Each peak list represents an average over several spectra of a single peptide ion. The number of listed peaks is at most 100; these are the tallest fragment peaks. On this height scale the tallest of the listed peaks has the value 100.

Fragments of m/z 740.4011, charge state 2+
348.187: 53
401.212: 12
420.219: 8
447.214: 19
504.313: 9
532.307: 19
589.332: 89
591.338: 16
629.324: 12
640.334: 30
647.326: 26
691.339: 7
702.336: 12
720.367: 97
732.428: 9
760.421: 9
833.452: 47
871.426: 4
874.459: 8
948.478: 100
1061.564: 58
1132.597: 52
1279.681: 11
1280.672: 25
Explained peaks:
| m/z | ion |
|---|---|
| 589.332 | y5 |
| 720.367 | y6 |
| 833.452 | y7 |
| 948.478 | y8 |
| 1061.564 | y9 |
| 1132.597 | y10 |
| 1279.681 | y11 |
| 640.334 | y11^2 |
| 348.187 | b3 |
| 532.307 | b5 |
| 647.326 | b6 |
| 760.421 | b7 |
| 401.212 | b4-18 |
| 629.324 | b6-18 |
| 504.313 | a5 |
| 732.428 | a7 |
| 447.214 | FALD internal |
Call: SIFALDLMPMLTK [very high]
Formula: C68H114N14O18S2; Calculated monoisotopic mass: 1478.7877 Da; Intensity explained: 89%; Residues the ladder does not order: S1-I2, P9-K13

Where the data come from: Material from Zea mays was analysed. Fragmentation | CID.